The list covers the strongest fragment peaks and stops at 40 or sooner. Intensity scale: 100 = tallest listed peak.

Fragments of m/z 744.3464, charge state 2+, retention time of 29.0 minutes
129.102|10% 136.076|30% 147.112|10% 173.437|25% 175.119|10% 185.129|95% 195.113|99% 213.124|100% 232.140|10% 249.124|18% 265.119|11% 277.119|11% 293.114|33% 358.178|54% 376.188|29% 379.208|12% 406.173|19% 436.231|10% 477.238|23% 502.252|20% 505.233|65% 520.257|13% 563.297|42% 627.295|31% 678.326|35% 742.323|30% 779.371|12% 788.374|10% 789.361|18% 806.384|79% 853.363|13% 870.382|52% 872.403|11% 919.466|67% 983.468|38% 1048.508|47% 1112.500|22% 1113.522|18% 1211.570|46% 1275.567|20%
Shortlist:
  (+26)-VSYEIQDTM(ox)FGR: 0.90
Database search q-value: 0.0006 | Protein: DNA-directed RNA polymerase subunit alpha (rpoA, Q8RE44) | Organism: Fusobacterium nucleatum | Measured neutral mass: 1486.678 Da
What each peak is: {"imm. Y": 136.076, "y1": 175.119, "a2": 185.129, "b2-H2O": 195.113, "b2": 213.124, "y2": 232.140, "int(YE-CO)": 265.119, "int(YE)": 293.114, "b3-H2O": 358.178, "b3": 376.188, "y3": 379.208, "a4": 477.238, "b4": 505.233, "y5-CH4SO": 563.297, "y5": 627.295, "y6-CH4SO": 678.326, "y6": 742.323, "y7-CH4SO": 806.384, "y7-NH3": 853.363, "y7": 870.382, "y8-CH4SO": 919.466, "y8": 983.468, "y9-CH4SO": 1048.508, "y9": 1112.500, "y10-CH4SO": 1211.570, "y10": 1275.567}

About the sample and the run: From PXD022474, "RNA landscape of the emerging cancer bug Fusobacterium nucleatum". Organism of origin: Fusobacterium nucleatum subsp. nucleatum ATCC 23726. Recorded for this sample: strain: ATCC 23726. The enzyme used for digestion was trypsin. Acquired on Orbitrap Fusion with HCD.